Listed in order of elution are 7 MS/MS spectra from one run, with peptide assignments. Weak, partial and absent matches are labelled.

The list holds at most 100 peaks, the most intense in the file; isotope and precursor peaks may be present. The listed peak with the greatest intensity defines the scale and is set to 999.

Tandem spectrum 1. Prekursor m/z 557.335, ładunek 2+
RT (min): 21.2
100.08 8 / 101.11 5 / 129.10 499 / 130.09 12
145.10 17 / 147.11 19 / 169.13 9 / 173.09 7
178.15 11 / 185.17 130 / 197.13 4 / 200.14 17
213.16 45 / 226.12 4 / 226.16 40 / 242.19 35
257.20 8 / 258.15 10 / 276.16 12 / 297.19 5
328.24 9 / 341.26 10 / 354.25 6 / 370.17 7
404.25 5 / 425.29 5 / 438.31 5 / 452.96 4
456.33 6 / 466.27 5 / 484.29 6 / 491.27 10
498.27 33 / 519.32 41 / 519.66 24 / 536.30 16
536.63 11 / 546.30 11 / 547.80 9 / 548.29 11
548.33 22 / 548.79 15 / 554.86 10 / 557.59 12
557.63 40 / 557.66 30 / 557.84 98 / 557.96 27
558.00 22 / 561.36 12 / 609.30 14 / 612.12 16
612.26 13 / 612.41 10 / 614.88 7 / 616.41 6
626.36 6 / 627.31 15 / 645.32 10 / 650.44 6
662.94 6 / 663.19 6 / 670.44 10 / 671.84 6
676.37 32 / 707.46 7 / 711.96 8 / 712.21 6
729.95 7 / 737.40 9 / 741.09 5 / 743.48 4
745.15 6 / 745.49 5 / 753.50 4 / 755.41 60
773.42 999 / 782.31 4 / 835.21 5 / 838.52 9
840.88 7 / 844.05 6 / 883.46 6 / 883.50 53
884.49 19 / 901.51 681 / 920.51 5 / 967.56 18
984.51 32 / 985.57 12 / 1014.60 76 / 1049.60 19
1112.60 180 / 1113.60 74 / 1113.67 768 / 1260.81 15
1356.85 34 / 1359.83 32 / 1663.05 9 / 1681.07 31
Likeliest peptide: VIKPGNTKEK
Assignment confidence: 99%
Other candidates: nothing close
Matched peaks:
ion	m/z
imm K	101.11
y1-18	129.10
y1-17	130.09
y1	147.11
a2	185.17
b2	213.16
internal KP	226.16
internal IK	242.19
y2-18	258.15
y2	276.16
b3	341.26
internal PGNT	370.17
y3	404.25
b4	438.31
b9^2	484.29
internal PGNTK	498.27
parent-18^2	548.33
internal PGNTKE	627.31
y6	676.37
y7-18	755.41
y7	773.42
b8	838.52
y8-18	883.50
y8-17	884.49
y8	901.51
b9	967.56
y9	1014.60
parent	1113.67

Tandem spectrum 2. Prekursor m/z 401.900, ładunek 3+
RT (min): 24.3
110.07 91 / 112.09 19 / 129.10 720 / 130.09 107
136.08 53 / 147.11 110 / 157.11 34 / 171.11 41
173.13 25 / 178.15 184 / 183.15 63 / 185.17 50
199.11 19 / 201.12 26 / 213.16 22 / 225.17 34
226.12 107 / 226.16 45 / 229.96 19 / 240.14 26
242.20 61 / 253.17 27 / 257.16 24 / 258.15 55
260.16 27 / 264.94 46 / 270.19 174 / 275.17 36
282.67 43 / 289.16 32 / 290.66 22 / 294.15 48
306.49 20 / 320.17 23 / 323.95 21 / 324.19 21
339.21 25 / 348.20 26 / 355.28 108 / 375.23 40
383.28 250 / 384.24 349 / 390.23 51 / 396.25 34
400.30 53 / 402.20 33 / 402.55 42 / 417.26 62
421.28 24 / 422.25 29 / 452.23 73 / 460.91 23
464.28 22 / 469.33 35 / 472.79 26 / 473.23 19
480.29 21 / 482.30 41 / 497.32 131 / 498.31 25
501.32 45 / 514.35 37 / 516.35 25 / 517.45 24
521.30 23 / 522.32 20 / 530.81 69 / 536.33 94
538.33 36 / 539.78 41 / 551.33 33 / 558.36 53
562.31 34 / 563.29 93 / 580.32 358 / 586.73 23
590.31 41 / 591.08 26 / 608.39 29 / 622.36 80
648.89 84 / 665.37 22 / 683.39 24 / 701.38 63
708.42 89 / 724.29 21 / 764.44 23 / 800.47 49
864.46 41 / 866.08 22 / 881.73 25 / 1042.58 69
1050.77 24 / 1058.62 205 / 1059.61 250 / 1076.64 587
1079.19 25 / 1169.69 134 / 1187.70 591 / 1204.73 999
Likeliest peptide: RINPTTVKM[+15.9949]K
Assignment confidence: 90%
Other candidates: nothing close
Matched peaks:
ion	m/z
imm R-17	112.09
y1-18	129.10
y1-17	130.09
y1	147.11
a2	242.20
b2-17	253.17
b2	270.19
b5-18^2	282.67
y2	294.15
b3	384.24
y3	422.25
y5-64	558.36
y5	622.36
b6-18	665.37
b6	683.39
b7-18	764.44
Likely co-fragmented peptide: RLLNKYRNK (3+), giving b3 383.28, y3 417.26, b4 497.32, y4 580.32, y5 708.42, b8 1058.62

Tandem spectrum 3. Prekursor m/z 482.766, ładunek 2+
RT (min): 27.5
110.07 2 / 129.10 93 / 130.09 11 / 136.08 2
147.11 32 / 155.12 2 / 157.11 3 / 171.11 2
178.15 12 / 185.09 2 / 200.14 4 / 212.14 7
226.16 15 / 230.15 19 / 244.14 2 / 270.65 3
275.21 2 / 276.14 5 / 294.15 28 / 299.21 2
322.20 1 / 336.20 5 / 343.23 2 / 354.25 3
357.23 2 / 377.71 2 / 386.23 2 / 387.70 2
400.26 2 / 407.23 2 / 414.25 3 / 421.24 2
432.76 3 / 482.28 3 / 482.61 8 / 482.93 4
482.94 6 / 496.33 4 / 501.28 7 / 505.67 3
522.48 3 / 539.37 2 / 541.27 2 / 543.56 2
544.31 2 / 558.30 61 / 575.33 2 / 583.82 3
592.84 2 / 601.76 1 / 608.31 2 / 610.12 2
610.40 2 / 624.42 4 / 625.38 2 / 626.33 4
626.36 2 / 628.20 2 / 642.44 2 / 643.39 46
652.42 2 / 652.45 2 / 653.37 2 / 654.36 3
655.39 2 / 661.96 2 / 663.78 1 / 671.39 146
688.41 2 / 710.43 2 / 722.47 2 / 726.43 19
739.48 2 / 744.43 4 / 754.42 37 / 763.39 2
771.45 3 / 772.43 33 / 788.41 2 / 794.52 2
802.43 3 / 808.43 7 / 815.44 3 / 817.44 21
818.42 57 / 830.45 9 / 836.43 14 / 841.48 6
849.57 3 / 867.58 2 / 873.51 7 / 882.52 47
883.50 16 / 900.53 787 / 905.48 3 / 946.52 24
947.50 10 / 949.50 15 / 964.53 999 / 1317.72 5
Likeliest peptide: RSLGEKM[+15.9949]K
Assignment confidence: 80%
Other candidates: KKREEM[+15.9949]K, 15%
The evidence is split between these peptides.
Matched peaks, taking the likeliest candidate:
ion	m/z
y1-18	129.10
y1-17	130.09
y1	147.11
y2-64	230.15
b2	244.14
y2-18	276.14
y2	294.15
b6^2	336.20
b3	357.23
b4	414.25
y5-64	544.31
y5	608.31
a6	643.39
b6-18	653.37
b6-17	654.36
b6	671.39
y7-64	744.43
b7-64	754.42
y7	808.43
b7	818.42
parent	964.53

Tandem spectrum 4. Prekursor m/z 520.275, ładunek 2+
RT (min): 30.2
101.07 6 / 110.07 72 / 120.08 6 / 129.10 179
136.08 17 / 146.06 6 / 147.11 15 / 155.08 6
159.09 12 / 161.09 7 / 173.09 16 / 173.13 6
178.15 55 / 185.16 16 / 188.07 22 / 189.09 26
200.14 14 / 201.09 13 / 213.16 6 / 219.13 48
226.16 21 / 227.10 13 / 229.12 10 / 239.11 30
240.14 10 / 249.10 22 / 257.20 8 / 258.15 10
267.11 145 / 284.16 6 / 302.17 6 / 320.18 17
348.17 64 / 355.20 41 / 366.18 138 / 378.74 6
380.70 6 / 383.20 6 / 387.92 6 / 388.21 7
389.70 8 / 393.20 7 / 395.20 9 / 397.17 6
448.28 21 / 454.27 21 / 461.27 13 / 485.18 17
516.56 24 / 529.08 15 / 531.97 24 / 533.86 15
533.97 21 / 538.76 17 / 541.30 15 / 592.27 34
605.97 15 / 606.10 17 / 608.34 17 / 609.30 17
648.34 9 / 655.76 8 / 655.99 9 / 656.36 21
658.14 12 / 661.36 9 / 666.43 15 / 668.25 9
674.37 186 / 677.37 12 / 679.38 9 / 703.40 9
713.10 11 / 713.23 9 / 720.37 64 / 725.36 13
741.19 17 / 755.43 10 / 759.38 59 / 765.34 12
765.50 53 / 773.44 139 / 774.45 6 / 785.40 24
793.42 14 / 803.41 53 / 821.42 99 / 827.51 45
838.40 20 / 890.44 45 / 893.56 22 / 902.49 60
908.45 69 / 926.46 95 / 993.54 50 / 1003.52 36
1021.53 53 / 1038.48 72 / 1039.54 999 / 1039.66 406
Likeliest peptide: HEVPEKTSI
Assignment confidence: 99%
Other candidates: nothing close
Matched peaks:
ion	m/z
imm H	110.07
y2	219.13
a2	239.11
b2-18	249.10
b2	267.11
y3-18	302.17
y3	320.18
b3-18	348.17
internal PEK	355.20
b3	366.18
y4	448.28
internal VPEK	454.27
b5	592.27
y6-18	656.36
y6	674.37
b6	720.37
y7-18	755.43
y7	773.44
y7 iso1	774.45
a7	793.42
b7-18	803.41
b7	821.42
b8-18	890.44
y8	902.49
b8	908.45
parent	1039.54

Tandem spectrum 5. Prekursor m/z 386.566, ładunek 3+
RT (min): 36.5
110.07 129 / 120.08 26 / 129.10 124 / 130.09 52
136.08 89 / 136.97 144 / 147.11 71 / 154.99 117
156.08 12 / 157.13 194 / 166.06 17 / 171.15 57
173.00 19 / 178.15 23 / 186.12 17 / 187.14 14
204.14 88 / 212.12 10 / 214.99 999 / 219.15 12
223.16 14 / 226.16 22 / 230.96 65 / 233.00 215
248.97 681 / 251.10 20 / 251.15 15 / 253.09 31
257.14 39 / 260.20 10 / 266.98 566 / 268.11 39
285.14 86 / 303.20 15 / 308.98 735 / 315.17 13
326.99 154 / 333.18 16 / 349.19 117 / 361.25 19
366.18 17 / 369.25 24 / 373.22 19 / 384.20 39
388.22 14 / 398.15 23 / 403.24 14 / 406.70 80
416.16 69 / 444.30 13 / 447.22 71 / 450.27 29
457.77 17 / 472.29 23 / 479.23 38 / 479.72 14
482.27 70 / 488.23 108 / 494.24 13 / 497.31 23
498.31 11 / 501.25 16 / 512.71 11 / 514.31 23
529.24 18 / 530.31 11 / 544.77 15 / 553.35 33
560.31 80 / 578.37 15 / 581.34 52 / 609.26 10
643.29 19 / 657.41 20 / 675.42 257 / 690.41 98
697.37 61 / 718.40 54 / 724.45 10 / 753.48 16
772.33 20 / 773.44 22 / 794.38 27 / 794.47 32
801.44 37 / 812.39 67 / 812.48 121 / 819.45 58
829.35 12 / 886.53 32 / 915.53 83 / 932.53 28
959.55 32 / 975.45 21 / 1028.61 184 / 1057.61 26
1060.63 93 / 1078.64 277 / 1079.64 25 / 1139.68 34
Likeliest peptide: VVFHPKFVGK
Assignment confidence: 90%
Other candidates: nothing close
Matched peaks:
ion	m/z
imm H	110.07
imm F	120.08
y1-18	129.10
y1-17	130.09
y1	147.11
a2	171.15
y2-18	186.12
y2	204.14
y3	303.20
y4	450.27
y5	578.37
y6	675.42
b6-18	690.41
y7	812.48
y8	959.55

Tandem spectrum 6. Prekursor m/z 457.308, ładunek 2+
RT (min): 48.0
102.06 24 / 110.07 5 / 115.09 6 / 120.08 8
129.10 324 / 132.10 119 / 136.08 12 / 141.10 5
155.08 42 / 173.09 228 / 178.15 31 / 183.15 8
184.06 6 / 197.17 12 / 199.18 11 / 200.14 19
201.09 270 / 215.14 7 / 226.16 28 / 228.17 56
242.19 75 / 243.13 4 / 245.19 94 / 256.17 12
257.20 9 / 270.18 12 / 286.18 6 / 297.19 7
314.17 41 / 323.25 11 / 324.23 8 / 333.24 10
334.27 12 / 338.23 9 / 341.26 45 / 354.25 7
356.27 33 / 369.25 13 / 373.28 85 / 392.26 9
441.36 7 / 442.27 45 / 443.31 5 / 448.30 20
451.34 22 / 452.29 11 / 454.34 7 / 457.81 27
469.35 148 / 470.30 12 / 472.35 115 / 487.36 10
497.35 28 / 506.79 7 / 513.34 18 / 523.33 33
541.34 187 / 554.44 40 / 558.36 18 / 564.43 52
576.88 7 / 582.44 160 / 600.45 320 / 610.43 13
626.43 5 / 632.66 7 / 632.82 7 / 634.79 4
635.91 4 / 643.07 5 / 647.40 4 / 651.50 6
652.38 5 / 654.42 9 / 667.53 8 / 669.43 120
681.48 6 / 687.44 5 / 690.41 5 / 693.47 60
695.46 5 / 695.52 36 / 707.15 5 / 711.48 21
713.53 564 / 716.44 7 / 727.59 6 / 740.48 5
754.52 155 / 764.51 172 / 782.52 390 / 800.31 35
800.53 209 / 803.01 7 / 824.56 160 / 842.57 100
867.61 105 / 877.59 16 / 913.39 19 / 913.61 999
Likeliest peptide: AEIKVKLI
Assignment confidence: 99%
Other candidates: nothing close
Matched peaks:
ion	m/z
imm E	102.06
y1	132.10
a2	173.09
b2	201.09
internal EI-28	215.14
internal KV	228.17
internal IK	242.19
internal EI	243.13
y2	245.19
a3	286.18
b3	314.17
internal IKV	341.26
internal KVK	356.27
y3	373.28
b4	442.27
parent-18^2	448.30
y4-18	454.34
internal IKVK	469.35
internal EIKV	470.30
y4	472.35
a5	513.34
b5-18	523.33
b5	541.34
y5	600.45
b6	669.43
y6	713.53
a7	754.52
b7-18	764.51
b7	782.52
y7-18	824.56
y7	842.57
parent	913.61

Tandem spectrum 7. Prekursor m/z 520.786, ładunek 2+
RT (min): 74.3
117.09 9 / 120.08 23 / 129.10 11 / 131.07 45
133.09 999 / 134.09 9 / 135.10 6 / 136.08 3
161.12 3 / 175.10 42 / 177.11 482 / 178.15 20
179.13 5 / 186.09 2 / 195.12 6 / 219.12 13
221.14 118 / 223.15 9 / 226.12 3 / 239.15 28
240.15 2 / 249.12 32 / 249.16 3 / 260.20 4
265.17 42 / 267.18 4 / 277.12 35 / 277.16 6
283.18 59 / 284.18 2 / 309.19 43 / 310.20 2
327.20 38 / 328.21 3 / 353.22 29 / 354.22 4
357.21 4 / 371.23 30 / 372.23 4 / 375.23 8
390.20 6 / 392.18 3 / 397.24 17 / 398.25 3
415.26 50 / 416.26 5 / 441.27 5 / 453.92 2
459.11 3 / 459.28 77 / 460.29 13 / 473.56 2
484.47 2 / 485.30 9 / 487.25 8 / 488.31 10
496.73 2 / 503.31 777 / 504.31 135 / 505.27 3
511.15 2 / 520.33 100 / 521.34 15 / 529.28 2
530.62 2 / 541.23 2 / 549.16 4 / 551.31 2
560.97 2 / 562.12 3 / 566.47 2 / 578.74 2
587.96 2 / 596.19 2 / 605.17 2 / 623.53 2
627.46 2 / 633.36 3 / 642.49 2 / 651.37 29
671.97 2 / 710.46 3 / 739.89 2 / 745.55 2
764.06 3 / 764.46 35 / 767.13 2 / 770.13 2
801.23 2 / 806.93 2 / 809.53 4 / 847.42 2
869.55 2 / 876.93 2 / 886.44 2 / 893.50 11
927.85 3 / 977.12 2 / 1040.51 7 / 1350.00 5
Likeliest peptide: FEIYLDKI
Assignment confidence: 90%
Other candidates: nothing close
Matched peaks:
ion	m/z
imm F	120.08
imm Y	136.08
a2	249.12
y2	260.20
b2	277.12
y3-18	357.21
y3	375.23
b3	390.20
y4	488.31
y5-18	633.36
y5	651.37
y6	764.46
y7	893.50

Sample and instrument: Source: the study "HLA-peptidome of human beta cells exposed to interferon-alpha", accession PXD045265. Species of origin: Homo sapiens. Immunopeptidomics of the human ECN90 beta-cell line, resting or exposed to interferon-alpha, to see how the cytokine changes the HLA class I peptide repertoire. Only interferon-alpha-treated runs are present in this subset, with biological replicates split into odd and even HPLC fractions. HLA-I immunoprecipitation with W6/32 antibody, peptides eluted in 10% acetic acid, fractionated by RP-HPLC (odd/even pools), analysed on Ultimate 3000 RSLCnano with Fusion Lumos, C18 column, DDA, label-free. The sample: strain: ECN90 beta-cell line; material: pancreatic beta cells; treatment: interferon-alpha; fraction: even HPLC fractions pool. No digest: the peptides were measured without adding a protease.